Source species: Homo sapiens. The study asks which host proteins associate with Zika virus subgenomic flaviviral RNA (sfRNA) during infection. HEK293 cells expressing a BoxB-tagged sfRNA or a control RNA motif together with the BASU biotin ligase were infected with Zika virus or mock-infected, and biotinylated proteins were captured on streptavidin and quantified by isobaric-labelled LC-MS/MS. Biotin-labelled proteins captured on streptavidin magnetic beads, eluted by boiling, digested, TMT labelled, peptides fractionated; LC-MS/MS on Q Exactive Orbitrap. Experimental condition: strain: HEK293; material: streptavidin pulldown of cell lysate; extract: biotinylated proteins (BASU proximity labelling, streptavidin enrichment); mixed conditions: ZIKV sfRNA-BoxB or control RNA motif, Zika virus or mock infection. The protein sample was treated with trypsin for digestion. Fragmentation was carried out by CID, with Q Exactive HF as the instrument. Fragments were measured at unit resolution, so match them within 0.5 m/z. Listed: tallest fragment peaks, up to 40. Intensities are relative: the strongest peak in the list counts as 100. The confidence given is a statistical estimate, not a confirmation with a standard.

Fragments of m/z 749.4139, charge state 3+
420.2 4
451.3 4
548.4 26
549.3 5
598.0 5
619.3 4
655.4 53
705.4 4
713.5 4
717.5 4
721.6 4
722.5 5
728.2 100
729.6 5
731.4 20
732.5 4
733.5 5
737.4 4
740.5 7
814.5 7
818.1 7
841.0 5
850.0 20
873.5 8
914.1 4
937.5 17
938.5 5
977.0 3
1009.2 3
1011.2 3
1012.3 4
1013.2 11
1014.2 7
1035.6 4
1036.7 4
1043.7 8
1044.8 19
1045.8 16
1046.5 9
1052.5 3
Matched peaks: 451.3 is y1 +K[TMTpro]; 548.4 is y2 +P; 619.3 is y3 +A; 733.5 is y4 +N; 937.5 is y6 +GM[Oxidation]; 1052.5 is y7 +D; 914.1 is y11++; 420.2 is b1 +[TMTpro]-D; 598.0 is b5++; 655.4 is b6++ +D; 814.5 is b9++ +GM[Oxidation]N; 850.0 is b10++ or y10++; 938.5 is y6 isotope
Leading candidate: [TMTpro]-DENK[TMTpro]VDGM[Oxidation]NAPK[TMTpro] 99%
Precursor error: +0.2 ppm | Matched intensity: 36% | From protein: Eukaryotic translation initiation factor 4B (EIF4B, P23588) | Residues: 526-537 | Organism: Homo sapiens | Order not shown by the fragments: E2-V5, G7-M8